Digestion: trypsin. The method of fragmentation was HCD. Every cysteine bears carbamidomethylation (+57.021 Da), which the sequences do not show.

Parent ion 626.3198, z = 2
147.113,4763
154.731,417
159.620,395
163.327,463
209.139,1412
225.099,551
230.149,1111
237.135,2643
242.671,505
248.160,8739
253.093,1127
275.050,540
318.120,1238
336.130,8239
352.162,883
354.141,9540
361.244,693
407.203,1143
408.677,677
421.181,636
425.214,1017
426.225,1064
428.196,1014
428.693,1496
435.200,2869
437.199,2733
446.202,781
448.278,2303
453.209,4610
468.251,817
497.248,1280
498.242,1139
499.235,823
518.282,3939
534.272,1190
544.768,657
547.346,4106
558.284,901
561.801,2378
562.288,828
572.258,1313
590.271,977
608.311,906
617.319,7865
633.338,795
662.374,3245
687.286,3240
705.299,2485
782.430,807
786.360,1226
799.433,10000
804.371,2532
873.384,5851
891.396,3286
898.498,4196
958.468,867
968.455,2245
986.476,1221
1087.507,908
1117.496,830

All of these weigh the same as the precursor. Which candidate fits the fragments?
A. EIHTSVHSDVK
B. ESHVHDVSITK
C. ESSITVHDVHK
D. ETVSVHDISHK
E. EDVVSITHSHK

(B)

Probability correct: 99%
Identified fragments:
147.113: y1
209.139: internal-HV-28
225.099: internal-SH
230.149: y2-18
237.135: internal-HV
248.160: y2
253.093: internal-HD
336.130: b3-18
352.162: internal-VHD
354.141: b3
361.244: y3
425.214: a4
435.200: b4-18
437.199: b8-18(2+)
446.202: b8(2+)
448.278: y4
453.209: b4
518.282: y9(2+)
547.346: y5
561.801: y10(2+)
572.258: b5-18
590.271: b5
617.319: prec-18(2+)
662.374: y6
687.286: b6-18
705.299: b6
786.360: b7-18
799.433: y7
804.371: b7
873.384: b8-18
891.396: b8
898.498: y8
986.476: b9-18
1087.507: b10-18